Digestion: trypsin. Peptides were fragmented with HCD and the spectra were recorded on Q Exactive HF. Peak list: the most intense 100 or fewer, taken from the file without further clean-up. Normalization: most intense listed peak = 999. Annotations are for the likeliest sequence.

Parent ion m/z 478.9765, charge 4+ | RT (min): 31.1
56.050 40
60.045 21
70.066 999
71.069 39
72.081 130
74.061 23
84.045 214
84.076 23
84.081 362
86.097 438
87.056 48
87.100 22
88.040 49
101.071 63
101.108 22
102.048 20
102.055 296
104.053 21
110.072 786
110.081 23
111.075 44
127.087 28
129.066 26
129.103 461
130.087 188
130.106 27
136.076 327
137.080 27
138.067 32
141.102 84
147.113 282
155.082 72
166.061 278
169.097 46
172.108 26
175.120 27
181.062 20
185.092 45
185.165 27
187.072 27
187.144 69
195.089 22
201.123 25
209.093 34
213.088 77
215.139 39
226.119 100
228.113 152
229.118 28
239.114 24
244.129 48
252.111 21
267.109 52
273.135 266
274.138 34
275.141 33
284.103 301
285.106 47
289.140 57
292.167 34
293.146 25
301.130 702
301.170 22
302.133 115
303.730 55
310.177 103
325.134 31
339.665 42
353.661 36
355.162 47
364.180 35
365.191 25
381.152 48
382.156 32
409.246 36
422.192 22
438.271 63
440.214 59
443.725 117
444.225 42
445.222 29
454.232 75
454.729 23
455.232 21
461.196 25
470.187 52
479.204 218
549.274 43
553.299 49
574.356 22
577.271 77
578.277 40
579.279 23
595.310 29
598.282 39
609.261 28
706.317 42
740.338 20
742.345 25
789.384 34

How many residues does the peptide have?
16 residues.

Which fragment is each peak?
{"147.11": "y1 +K", "74.06": "y1^2", "310.18": "y2 +Y", "438.27": "y3 +K", "553.30": "y4 +D", "454.23": "y8^2", "301.13": "b2 +YH", "740.34": "b6", "129.10": "y1-H2O", "130.09": "y1-NH3", "292.17": "y2-H2O", "293.15": "y2-NH3", "445.22": "y8-H2O^2", "273.14": "a2", "101.07": "int GA-CO", "127.09": "int PG-CO", "129.07": "int GA", "155.08": "int PG", "185.09": "int PD-CO", "201.12": "int DL-CO", "213.09": "int PD", "226.12": "int PGA", "229.12": "int DL", "239.11": "int HE-CO", "244.13": "int DK", "252.11": "int NH", "267.11": "int HE", "355.16": "int EPGA", "365.19": "int LNH", "381.15": "int NHE", "440.21": "int PDLN", "470.19": "int PGAED", "577.27": "int PDLNH", "598.28": "int PGAEDK", "706.32": "int PDLNHE", "70.07": "imm P", "84.05": "imm E-H2O", "84.08": "imm K-NH3", "86.10": "imm L/I", "87.06": "imm N", "88.04": "imm D", "101.11": "imm K", "102.06": "imm E", "110.07": "imm H", "136.08": "imm Y", "71.07": "imm P isotope", "87.10": "imm L/I isotope", "111.08": "imm H isotope", "130.11": "y1-H2O isotope", "137.08": "imm Y isotope", "274.14": "a2 isotope", "302.13": "b2 isotope", "454.73": "y8^2 isotope", "455.23": "y8^2 2nd isotope", "578.28": "int PDLNH isotope", "579.28": "int PDLNH 2nd isotope"}

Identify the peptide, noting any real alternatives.
1) YHPDLNHEPGAEDKYK [high]

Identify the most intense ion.
For m/z 70.066, the assignment is imm P: the immonium ion of proline.

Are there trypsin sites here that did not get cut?
Number missed: 1, directly after K14.

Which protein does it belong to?
DnaJ-class molecular chaperone with C-terminal Zn finger domain (DnaJ) (R53137_KAKDMLNK_00125, A0ABN9YM64), residues 32 to 47.